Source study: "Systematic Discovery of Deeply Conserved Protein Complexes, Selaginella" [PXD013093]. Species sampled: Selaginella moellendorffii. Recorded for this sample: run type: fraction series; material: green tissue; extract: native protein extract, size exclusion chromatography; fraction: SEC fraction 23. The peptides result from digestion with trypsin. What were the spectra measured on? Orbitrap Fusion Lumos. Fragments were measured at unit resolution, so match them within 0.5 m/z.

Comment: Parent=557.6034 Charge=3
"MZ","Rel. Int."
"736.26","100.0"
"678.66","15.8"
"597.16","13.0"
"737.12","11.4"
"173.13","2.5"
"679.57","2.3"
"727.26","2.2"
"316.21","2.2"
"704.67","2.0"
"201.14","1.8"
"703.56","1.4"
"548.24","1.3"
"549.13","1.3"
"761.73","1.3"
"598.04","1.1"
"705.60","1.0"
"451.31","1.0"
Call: SLDYGANFAHMLGFK
P(correct): 0.60
Lower-ranked matches: -
Precursor neutral mass: 1669.788 Da
Peaks accounted for: 173.13: a2+, 201.14: b2+, 316.21: b3+, 597.16: y11++, 678.66: y12++, 736.26: y13++